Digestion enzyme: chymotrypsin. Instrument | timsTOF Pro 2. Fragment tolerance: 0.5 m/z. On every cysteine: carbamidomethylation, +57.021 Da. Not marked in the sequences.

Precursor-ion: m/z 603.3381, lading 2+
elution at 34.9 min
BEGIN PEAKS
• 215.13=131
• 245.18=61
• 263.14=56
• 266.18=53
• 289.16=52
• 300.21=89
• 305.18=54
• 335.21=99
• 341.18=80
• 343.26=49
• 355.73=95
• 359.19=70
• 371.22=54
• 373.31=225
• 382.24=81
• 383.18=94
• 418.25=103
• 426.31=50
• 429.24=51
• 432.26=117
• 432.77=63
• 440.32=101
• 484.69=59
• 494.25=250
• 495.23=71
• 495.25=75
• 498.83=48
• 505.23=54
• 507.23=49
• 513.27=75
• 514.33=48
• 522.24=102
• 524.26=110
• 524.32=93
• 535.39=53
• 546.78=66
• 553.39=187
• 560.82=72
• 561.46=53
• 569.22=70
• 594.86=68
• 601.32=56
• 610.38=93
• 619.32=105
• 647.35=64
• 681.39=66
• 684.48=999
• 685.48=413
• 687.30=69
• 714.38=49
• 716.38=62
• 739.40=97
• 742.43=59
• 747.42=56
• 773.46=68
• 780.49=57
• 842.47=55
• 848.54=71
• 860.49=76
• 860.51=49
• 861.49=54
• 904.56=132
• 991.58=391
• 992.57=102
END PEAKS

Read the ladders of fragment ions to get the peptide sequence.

Precursor at m/z 603.3381 and 2+, hence neutral mass 1204.662 Da.

We read the y series from the C-terminus, starting from water plus a proton (19.018):
y2 245.18: +226.16 = possibly E + P, or L/I + L/I
y3 373.31: +128.13 = K/Q
y? 684.48: +311.17 = residues left unassigned
y? 904.56: +220.08 = possibly G + Y
y? 991.58: +87.02 = S
Last y ion to MH+: 214.09 = possibly D + V, or L/I + T

Start at 1.007 (a proton) and follow the b series from the N-terminus:
b2 215.13: +214.12 = possibly D + V, or L/I + T
b4 359.19: +144.06 = possibly G + S
b5 522.24: +163.05 = Y
b6 619.32: +97.08 = P

From b 359.19, y 904.56 and the neutral mass: 57.07 = G
From b 619.32, y 373.31 and the neutral mass: 214.05 = possibly D + V, or L/I + T

The steps fix [214.12]SGYP[214.05](K/Q)[226.16], where a mass stands for residues that they leave open.

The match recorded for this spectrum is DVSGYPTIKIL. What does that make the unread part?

- DV: calculated 214.095, observed 214.12
- TI: calculated 214.132, observed 214.05
- IL: calculated 226.168, observed 226.16
Total: 1204.670 Da calculated, 1204.662 Da from the precursor.

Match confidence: secure
Identified fragments:
245.18	y2 +IL
373.31	y3 +K
684.48	y6 +PTI
904.56	y8 +GY
991.58	y9 +S
215.13	b2 +DV
359.19	b4 +SG
522.24	b5 +Y
619.32	b6 +P
341.18	b4-H2O
601.32	b6-H2O
494.25	a5
685.48	y6 isotope
992.57	y9 isotope